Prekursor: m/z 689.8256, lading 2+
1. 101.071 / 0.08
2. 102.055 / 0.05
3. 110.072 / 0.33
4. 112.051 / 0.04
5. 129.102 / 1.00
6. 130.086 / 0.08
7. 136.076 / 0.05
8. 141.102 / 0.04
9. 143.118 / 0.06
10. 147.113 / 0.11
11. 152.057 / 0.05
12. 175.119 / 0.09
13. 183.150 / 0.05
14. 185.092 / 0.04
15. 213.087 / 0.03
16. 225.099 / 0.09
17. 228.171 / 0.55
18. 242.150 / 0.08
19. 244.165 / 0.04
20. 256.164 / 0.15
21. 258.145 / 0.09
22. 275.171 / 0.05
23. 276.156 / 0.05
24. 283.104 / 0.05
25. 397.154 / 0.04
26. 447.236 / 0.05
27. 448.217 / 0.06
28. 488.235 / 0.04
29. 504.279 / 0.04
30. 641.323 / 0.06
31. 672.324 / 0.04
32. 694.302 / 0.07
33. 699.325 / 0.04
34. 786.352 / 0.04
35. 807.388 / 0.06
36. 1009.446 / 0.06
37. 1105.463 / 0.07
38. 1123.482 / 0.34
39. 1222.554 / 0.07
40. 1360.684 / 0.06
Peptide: (+57.02)-VVNSDISC(+57.02)HYK
Match probability: 85%
Chemical formula: C58H91N17O20S; Precursor mass error: +1.4 ppm; Bonds covered: 7 of 10; Measured neutral mass: 1377.637 Da; Residues whose order the peaks leave open: S4-D5, S7-C8, H9-Y10
Peak annotations: 110.072 imm. H | 129.102 a1 | 130.086 y1-NH3 | 136.076 imm. Y | 147.113 y1 | 228.171 a2 | 256.164 b2 | 447.236 y3 | 694.302 y5 | 807.388 y6 | 1009.446 y8 | 1105.463 y9-H2O | 1123.482 y9 | 1222.554 y10

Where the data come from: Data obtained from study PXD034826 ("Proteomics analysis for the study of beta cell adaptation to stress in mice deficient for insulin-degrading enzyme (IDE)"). The sample derives from Mus musculus. Sample details: strain: NOD; material: pancreatic islets. The proteins underwent trypsin digestion. Which instrument? timsTOF. The software merged each recognised isotope cluster into one peak at charge 1.